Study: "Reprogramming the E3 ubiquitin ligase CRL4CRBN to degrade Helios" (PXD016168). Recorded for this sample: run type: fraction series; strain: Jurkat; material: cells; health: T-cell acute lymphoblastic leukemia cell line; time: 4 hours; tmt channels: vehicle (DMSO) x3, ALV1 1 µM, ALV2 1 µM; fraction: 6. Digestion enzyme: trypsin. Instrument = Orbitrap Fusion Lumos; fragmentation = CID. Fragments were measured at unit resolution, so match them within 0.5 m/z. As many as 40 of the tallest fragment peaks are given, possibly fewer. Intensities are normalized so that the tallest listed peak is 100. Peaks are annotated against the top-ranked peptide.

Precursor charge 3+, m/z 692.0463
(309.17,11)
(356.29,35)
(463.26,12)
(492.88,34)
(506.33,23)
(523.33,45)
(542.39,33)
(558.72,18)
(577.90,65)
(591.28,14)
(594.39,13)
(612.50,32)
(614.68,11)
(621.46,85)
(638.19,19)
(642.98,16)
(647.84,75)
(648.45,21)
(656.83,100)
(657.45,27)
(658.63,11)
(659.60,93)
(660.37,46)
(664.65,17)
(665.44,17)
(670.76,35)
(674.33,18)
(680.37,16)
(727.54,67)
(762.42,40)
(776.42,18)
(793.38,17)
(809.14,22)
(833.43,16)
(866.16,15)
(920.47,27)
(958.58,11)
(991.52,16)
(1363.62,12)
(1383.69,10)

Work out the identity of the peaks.
523.33 is y5, 594.39 is y6 +A, 762.42 is y8 +AP, 833.43 is y9 +A, 920.47 is y10 +S, 991.52 is y11 +A, 1363.62 is y15, 356.29 is b4 2+, 492.88 is b7 2+ +GSE, 542.39 is b8 2+ +V, 577.90 is b9 2+ +A, 621.46 is b10 2+ +S, 656.83 is b11 2+ +A, 1383.69 is b12 +A, 776.42 is b14 2+ +PA, 506.33 is y5-NH3, 674.33 is y7-NH3, 612.50 is b10-H2O 2+, 647.84 is b11-H2O 2+

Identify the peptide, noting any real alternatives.
(+229.16)-LRPDGSEVASAAPAPGPPR (high, 99%)